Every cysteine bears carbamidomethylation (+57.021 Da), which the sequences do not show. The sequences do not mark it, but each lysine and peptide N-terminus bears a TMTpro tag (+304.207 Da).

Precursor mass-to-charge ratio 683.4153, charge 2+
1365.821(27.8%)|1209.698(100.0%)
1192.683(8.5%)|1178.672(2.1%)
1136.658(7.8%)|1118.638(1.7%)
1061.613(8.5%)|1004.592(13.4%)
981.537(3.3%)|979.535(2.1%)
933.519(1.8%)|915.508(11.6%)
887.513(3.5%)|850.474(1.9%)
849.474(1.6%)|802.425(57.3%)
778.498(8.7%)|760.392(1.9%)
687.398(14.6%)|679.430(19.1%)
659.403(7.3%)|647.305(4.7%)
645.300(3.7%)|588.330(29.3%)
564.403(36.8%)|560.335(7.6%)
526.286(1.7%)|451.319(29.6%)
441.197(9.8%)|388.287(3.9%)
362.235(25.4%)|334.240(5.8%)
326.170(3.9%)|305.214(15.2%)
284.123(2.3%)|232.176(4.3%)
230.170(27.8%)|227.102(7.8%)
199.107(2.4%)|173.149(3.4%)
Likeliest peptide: GPEVDIK
ID confidence: 98%
Modifications: only the fixed ones
Monoisotopic mass: 1364.8161 Da
Cleavages seen: 5 of 6
Source protein: AHNAK nucleoprotein (Ahnak, E9Q616)
Protein's organism: Mus musculus
Order taken from the database: P2-E3
Fragment ions: 199.107 is internal-PE-CO, 227.102 is internal-PE, 305.214 is whole tag, 326.170 is internal-PEV, 334.240 is a1, 362.235 is b1, 441.197 is internal-PEVD, 451.319 is y1, 560.335 is a3, 564.403 is y2, 588.330 is b3, 659.403 is a4, 679.430 is y3, 687.398 is b4, 778.498 is y4, 802.425 is b5, 887.513 is a6, 915.508 is b6, 1004.592 is y6, 1365.821 is parent

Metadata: Organism: Mus musculus. Protein digestion was performed with trypsin. The instrument was Orbitrap Fusion Lumos.